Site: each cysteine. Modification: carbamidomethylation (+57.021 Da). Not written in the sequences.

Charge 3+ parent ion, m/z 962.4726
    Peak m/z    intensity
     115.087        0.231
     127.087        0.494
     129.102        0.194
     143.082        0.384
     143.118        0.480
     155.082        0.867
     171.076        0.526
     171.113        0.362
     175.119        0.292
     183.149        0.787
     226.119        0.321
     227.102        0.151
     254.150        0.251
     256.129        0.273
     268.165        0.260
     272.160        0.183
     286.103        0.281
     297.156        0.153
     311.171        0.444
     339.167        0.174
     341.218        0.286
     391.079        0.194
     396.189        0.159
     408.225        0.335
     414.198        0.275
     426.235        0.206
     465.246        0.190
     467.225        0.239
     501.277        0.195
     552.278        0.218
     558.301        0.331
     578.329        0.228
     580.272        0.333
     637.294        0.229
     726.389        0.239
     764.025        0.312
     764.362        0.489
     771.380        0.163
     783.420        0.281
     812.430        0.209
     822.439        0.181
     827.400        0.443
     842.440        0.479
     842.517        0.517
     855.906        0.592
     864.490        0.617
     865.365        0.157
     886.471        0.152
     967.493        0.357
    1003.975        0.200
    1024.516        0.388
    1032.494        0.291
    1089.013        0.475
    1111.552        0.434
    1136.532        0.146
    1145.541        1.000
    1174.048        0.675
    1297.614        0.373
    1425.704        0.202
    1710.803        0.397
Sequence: GLTGPIGP[Oxidation]P[Oxidation]GPAGAP[Oxidation]GDKGESGPSGPAGPTGAR
ID confidence: likely, 75%
Runners-up: none in contention
Matched peaks: 127.087 internal GP-CO, 143.082 internal GP[Oxidation]-CO, 143.118 a2, 155.082 internal GP, 171.076 internal GP[Oxidation], 171.113 b2, 175.119 y1, 226.119 internal GPA, 227.102 internal P[Oxidation]P[Oxidation], 254.150 b3-H2O, 256.129 internal TGP, 268.165 internal GPI, 272.160 b3, 286.103 internal P[Oxidation]GD, 297.156 internal PAGA, 311.171 b4-H2O, 339.167 internal P[Oxidation]GPA, 396.189 internal P[Oxidation]GPAG, 408.225 b5-H2O, 414.198 internal P[Oxidation]GDK, 426.235 b5, 467.225 internal P[Oxidation]GPAGA, 501.277 y5, 558.301 y6, 578.329 b7-H2O, 726.389 y8, 822.439 b9, 855.906 y19++, 967.493 y11, 1003.975 y23++, 1024.516 y12, 1032.494 y24++, 1089.013 y25++, 1111.552 y13, 1136.532 y26-H2O++, 1145.541 y26++, 1174.048 y27++, 1297.614 y15, 1425.704 y16, 1710.803 y19

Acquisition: The sample is from Homo sapiens. Conditions of this sample: material: anterior tibialis tendon; extract: interfascicular matrix (laser capture). Proteins were digested with trypsin. Instrument | Q Exactive.